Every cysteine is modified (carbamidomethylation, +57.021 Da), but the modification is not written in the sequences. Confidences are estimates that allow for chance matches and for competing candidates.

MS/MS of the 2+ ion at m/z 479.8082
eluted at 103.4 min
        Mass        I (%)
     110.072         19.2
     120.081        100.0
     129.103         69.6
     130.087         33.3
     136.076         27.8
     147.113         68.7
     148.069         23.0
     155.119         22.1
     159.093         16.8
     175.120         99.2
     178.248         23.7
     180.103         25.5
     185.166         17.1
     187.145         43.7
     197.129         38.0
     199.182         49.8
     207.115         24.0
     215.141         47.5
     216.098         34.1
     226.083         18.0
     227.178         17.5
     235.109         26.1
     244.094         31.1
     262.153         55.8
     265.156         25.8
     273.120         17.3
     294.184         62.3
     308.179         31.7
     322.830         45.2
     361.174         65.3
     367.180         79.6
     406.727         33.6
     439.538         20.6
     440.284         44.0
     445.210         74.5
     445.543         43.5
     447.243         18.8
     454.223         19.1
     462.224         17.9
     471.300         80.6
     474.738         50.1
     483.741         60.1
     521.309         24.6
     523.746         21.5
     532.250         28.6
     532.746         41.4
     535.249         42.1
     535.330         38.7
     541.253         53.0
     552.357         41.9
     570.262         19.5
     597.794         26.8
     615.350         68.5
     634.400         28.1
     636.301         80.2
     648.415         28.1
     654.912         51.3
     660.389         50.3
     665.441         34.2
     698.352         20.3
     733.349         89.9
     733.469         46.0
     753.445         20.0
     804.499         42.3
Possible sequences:
1. [Delta:H(2)C(2)]-KAVIGGIFK: fairly confident, 90%
PTMs: an acetaldehyde adduct on the N-terminus | Matched intensity: 28% | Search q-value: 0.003 | From protein: Small ribosomal subunit protein uS3 (rps-3, P48152) | Residues: 12-20 | Species: Caenorhabditis elegans | Precursor neutral mass: 957.602 Da | Order not shown by the fragments: none
Interpreted peaks:
mz,ion
120.081,F immonium
129.103,y1-H2O
130.087,y1-NH3
147.113,y1
155.119,b1
294.184,y2
471.300,parent-NH3^2
521.309,y5
535.330,b6-NH3
552.357,b6
634.400,y6
648.415,b7-NH3
665.441,b7
733.469,y7
804.499,y8

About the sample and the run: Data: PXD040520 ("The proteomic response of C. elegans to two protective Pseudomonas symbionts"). The sample is from Caenorhabditis elegans. Sample conditions: material: whole body; genotype: wild type; treatment: Pseudomonas lurida MYb11; time: 12 h post L4 (young adult); medium: peptone-free medium plates. The digest was prepared with trypsin. Run on Orbitrap Fusion Lumos, fragmented with HCD.